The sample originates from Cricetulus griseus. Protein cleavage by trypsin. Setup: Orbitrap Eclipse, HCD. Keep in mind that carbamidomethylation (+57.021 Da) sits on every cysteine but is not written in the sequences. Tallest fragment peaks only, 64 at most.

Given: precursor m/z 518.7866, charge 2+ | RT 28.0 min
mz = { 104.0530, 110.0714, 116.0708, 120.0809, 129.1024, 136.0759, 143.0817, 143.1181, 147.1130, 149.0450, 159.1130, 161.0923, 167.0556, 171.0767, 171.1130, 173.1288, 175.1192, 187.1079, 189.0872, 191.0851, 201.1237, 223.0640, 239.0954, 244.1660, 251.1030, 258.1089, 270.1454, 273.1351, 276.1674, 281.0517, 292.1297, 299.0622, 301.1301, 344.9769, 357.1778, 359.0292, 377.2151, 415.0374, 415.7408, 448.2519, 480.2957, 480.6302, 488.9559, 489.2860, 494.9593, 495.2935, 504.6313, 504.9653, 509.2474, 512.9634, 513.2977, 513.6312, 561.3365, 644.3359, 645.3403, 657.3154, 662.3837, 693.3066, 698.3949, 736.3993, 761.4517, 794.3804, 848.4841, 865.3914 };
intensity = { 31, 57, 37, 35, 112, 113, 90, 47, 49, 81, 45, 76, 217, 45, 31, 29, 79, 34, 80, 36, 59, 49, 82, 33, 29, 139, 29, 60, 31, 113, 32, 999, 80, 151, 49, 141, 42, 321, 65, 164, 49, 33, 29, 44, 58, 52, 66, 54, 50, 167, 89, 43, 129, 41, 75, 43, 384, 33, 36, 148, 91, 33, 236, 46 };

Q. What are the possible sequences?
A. STSVTIATTR
Estimated confidence: 99%
Other candidates: none

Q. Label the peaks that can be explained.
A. a(2)+ at 161.0923, b(2)-H2O+ at 171.0767, y(1)+ at 175.1192, b(2)+ at 189.0872, b(3)-H2O+ at 258.1089, y(2)+ at 276.1674, b(4)-H2O+ at 357.1778, y(3)+ at 377.2151, y(8)-H2O++ at 415.7408, y(4)+ at 448.2519, y(5)+ at 561.3365, y(6)+ at 662.3837, y(7)+ at 761.4517, y(8)+ at 848.4841

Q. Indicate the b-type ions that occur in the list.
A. b2.

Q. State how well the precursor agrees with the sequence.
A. Theoretical m/z 518.7853; mass error +2.5 ppm.

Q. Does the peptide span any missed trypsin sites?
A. It has none.